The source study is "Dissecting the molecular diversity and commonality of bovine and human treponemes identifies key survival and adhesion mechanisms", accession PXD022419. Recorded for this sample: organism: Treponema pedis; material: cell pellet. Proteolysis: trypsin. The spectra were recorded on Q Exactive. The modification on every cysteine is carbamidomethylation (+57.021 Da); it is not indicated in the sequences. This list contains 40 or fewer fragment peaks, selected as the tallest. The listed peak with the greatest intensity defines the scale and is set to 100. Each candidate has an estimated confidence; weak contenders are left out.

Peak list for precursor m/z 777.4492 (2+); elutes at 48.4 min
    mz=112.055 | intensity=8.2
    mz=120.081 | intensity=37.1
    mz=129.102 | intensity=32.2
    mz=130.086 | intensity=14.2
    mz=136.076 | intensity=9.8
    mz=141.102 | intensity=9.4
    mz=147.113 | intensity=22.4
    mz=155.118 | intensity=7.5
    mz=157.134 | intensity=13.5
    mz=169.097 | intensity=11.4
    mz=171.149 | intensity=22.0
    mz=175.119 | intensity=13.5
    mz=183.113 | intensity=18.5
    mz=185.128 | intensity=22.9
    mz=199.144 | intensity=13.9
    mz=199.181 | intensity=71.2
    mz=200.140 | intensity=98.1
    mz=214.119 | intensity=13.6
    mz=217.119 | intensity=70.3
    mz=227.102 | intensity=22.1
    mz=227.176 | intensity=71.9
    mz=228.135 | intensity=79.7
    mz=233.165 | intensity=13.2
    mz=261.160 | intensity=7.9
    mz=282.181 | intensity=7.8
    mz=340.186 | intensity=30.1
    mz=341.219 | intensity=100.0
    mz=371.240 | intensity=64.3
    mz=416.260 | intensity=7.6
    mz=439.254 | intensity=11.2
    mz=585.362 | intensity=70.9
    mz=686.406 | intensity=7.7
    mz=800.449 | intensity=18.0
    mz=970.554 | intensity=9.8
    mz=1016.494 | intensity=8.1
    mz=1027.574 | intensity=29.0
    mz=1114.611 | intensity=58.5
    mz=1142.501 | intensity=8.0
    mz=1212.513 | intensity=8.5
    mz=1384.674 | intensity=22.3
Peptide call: ILNVSGGINTPEIVK
Estimated confidence: high
PTMs: none
Elemental formula: C69H120N18O22
Monoisotopic mass: 1552.8825 Da
Mass error: +0.9 ppm
Matched intensity: 65%
Backbone bonds with an ion: 9 of 14
From protein: Hydrolase (TPE_0886, S5ZLC7)
Residues: 156-170
Measured neutral mass: 1552.884 Da
Peak identities:
b3	341.219
internal-LN-CO	200.140
internal-LN	228.135
b2	227.176
a2	199.181
y5	585.362
y11	1114.611
y1-H2O	129.102
internal-PEI	340.186
y10	1027.574
y1	147.113
internal-PE	227.102
y7	800.449
y1-NH3	130.086
internal-NV	214.119
internal-PEIV	439.254
y9	970.554
y6	686.406